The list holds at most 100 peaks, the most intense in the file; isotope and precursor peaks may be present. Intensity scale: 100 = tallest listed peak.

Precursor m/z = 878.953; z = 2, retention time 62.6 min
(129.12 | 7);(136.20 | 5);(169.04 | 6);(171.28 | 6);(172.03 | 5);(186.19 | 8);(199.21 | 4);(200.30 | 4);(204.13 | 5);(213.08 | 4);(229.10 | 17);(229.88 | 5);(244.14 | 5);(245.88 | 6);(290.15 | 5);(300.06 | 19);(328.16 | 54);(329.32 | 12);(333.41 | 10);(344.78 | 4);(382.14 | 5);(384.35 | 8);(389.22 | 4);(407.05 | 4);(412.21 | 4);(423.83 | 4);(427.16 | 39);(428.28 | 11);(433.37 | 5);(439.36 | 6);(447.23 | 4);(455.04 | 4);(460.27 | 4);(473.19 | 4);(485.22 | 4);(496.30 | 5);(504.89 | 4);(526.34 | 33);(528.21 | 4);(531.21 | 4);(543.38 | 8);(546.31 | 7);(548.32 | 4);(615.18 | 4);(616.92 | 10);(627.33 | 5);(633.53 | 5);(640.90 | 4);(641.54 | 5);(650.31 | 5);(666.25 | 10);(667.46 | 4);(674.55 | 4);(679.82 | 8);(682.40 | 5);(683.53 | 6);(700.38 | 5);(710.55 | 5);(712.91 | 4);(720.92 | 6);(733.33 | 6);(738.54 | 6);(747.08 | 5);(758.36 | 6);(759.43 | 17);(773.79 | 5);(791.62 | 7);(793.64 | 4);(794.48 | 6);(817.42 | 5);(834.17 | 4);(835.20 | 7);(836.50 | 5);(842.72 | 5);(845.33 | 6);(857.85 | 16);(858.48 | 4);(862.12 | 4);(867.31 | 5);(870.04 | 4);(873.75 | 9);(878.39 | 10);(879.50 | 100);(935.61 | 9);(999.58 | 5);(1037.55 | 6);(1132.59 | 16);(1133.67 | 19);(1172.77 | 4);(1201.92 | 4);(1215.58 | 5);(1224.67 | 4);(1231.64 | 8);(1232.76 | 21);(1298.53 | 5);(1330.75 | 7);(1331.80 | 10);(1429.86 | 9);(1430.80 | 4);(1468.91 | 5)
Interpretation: (carb)-ANVVVVGAQWGDEGKGK (prob. 90%)
Mods: carbamylation on the N-terminus
Formula: C76H121N23O25
Monoisotopic mass: 1755.8904 Da
Share of listed intensity explained: 30%
Backbone bonds with an ion: 8 of 16
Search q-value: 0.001
Organism: Methylorubrum extorquens
Residues the ladder does not order: A1-N2, A8-E13, G14-K15, G16-K17
Assigned peaks: 204.13 is y2 | 389.22 is y4 | 1132.59 is y11 | 1231.64 is y12 | 1330.75 is y13 | 1429.86 is y14 | 229.10 is b2 | 328.16 is b3 | 427.16 is b4 | 526.34 is b5 | 682.40 is b7 | 129.12 is y1-H2O | 186.19 is y2-H2O | 858.48 is y8-H2O | 300.06 is a3 | 870.04 is prec-H2O(2+) | 428.28 is b4 M+1 | 1430.80 is y14 M+1

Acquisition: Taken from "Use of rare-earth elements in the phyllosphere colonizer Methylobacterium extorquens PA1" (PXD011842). Sample from Methylorubrum extorquens PA1. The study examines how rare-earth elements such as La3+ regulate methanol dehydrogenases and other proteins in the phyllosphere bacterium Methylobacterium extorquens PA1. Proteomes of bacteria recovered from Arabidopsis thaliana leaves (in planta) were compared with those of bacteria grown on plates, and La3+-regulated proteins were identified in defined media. Sample conditions: strain: PA1; material: bacterial cells. The proteins had been digested by trypsin. Setup: Orbitrap Fusion, HCD. The fragment scans are low resolution (about ±0.5 m/z).